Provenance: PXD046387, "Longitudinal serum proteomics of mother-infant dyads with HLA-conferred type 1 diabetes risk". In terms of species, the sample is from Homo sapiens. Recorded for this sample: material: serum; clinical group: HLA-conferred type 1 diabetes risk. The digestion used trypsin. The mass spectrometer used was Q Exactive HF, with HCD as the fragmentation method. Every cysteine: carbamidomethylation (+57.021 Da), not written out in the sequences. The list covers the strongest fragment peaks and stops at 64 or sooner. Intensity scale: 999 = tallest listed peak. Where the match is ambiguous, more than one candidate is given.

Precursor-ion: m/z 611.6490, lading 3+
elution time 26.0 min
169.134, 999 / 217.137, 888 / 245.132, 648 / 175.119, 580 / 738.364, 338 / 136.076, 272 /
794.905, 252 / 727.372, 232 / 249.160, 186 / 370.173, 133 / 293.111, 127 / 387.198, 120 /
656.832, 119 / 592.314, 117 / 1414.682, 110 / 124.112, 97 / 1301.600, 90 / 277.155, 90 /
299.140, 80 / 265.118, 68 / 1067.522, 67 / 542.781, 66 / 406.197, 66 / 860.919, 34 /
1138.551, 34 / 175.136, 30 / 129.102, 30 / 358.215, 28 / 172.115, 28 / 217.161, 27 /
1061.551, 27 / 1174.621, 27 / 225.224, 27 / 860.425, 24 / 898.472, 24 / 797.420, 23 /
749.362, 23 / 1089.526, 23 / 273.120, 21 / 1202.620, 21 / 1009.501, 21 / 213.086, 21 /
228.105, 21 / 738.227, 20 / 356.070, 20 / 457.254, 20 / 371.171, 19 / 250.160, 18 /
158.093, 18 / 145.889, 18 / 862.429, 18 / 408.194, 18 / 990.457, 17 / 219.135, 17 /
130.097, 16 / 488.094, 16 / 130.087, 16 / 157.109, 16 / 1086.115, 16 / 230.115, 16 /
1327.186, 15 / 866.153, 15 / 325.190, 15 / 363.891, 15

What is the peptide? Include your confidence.
LMIYEVSNRPSGVPDR [99%]

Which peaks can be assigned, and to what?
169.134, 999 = none / 217.137, 888 = a2+ / 245.132, 648 = b2+ / 175.119, 580 = y1+ / 738.364, 338 = y13++ / 136.076, 272 = imm. Y /
794.905, 252 = y14++ / 727.372, 232 = y7+ / 249.160, 186 = int. IY-CO / 370.173, 133 = y3-NH3+ / 293.111, 127 = int. YE / 387.198, 120 = y3+ /
656.832, 119 = y12++ / 592.314, 117 = y11++ / 1414.682, 110 = none / 124.112, 97 = none / 1301.600, 90 = none / 277.155, 90 = int. IY /
299.140, 80 = none / 265.118, 68 = int. YE-CO / 1067.522, 67 = y10-NH3+ / 542.781, 66 = y10++ / 406.197, 66 = int. IYE / 860.919, 34 = none /
1138.551, 34 = none / 175.136, 30 = none / 129.102, 30 = none / 358.215, 28 = b3+ / 172.115, 28 = none / 217.161, 27 = none /
1061.551, 27 = none / 1174.621, 27 = none / 225.224, 27 = none / 860.425, 24 = y15++ / 898.472, 24 = none / 797.420, 23 = none /
749.362, 23 = none / 1089.526, 23 = none / 273.120, 21 = y2-NH3+ / 1202.620, 21 = none / 1009.501, 21 = none / 213.086, 21 = int. PD /
228.105, 21 = none / 738.227, 20 = none / 356.070, 20 = none / 457.254, 20 = int. VSNR / 371.171, 19 = none / 250.160, 18 = none /
158.093, 18 = y1-NH3+ / 145.889, 18 = none / 862.429, 18 = none / 408.194, 18 = int. MIY / 990.457, 17 = none / 219.135, 17 = none /
130.097, 16 = none / 488.094, 16 = none / 130.087, 16 = none / 157.109, 16 = y1-H2O+ / 1086.115, 16 = none / 230.115, 16 = none /
1327.186, 15 = none / 866.153, 15 = none / 325.190, 15 = none / 363.891, 15 = none

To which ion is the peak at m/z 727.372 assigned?
Ion y7+ is the peak at m/z 727.372: the last 7 residues (PSGVPDR), charge 1+.

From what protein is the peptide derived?
Immunoglobulin lambda variable 2-18 (IGLV2-18, A0A075B6J9), residues 67 to 82.